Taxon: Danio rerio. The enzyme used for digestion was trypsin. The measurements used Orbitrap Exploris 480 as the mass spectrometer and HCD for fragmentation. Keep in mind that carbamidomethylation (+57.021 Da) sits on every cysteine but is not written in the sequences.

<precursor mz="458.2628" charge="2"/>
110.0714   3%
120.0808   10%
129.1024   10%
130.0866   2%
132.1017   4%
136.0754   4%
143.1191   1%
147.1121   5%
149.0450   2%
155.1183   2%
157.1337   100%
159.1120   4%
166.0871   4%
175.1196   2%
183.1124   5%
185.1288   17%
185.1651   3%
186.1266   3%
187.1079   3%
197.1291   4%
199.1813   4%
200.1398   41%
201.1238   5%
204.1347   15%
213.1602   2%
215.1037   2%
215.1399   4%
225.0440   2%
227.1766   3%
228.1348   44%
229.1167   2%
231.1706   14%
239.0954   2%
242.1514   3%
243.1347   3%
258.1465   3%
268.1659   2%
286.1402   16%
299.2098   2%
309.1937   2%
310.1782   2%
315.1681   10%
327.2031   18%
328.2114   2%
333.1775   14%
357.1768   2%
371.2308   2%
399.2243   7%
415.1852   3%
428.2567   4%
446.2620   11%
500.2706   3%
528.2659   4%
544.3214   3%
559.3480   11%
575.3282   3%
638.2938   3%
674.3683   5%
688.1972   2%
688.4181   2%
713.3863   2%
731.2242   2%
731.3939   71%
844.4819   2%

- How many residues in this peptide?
  Number of residues: 9.

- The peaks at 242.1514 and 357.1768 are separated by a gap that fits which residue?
  Gap: 115.0254 | Match: aspartate (D) | Residue mass: 115.0269

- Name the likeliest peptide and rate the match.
  AIGDILEGK (prob. 99%)

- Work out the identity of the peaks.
  147.1121 is y1 | 204.1347 is y2 | 333.1775 is y3 | 446.2620 is y4 | 559.3480 is y5 | 674.3683 is y6 | 731.3939 is y7 | 844.4819 is y8 | 185.1288 is b2 | 242.1514 is b3 | 357.1768 is b4 | 129.1024 is y1-H2O | 130.0866 is y1-NH3 | 187.1079 is y2-NH3 | 315.1681 is y3-H2O | 428.2567 is y4-H2O | 713.3863 is y7-H2O | 157.1337 is a2 | 199.1813 is int(IL-CO) | 201.1238 is int(DI-CO) | 215.1399 is int(LE-CO) | 227.1766 is int(IL) | 229.1167 is int(DI) | 243.1347 is int(LE) | 286.1402 is int(IGD) | 399.2243 is int(IGDI)

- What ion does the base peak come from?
  That peak, m/z 157.1337, is a2: the first 2 residues (AI), charge 1+, minus CO.